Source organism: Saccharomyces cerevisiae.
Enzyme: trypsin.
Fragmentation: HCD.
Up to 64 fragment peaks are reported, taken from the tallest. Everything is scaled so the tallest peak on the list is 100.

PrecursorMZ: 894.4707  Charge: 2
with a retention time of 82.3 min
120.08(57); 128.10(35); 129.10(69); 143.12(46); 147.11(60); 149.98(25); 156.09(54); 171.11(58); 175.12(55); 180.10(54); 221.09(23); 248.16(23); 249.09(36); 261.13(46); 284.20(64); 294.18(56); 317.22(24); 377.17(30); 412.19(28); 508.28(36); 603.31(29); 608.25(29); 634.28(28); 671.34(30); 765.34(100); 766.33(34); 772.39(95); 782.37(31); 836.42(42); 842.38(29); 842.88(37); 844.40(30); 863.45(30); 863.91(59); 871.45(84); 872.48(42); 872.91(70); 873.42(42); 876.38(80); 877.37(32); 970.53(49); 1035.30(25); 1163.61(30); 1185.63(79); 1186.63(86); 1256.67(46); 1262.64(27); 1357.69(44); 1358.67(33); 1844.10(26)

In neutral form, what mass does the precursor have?
The value is 1786.927 Da, the product of (m/z − 1.00728) and 2.

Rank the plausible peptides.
{"GILM[Oxidation]TASQVVTYDVFK": 0.99}

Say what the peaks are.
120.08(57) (F immonium); 128.10(35) (unknown); 129.10(69) (y1-H2O); 143.12(46) (a2); 147.11(60) (y1); 149.98(25) (unknown); 156.09(54) (unknown); 171.11(58) (b2); 175.12(55) (unknown); 180.10(54) (unknown); 221.09(23) (unknown); 248.16(23) (unknown); 249.09(36) (unknown); 261.13(46) (unknown); 284.20(64) (b3); 294.18(56) (y2); 317.22(24) (unknown); 377.17(30) (unknown); 412.19(28) (unknown); 508.28(36) (y4); 603.31(29) (b6); 608.25(29) (unknown); 634.28(28) (unknown); 671.34(30) (y5); 765.34(100) (unknown); 766.33(34) (unknown); 772.39(95) (y6); 782.37(31) (unknown); 836.42(42) (unknown); 842.38(29) (unknown); 842.88(37) (unknown); 844.40(30) (unknown); 863.45(30) (unknown); 863.91(59) (unknown); 871.45(84) (y7); 872.48(42) (unknown); 872.91(70) (unknown); 873.42(42) (unknown); 876.38(80) (unknown); 877.37(32) (unknown); 970.53(49) (y8); 1035.30(25) (unknown); 1163.61(30) (unknown); 1185.63(79) (y10); 1186.63(86) (y10 13C); 1256.67(46) (y11); 1262.64(27) (b12-H2O); 1357.69(44) (y12); 1358.67(33) (unknown); 1844.10(26) (unknown)

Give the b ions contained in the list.
b2, b3 and b6.

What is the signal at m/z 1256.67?
The ion at m/z 1256.67 is y11, corresponding to the last 11 residues (ASQVVTYDVFK), charge 1+.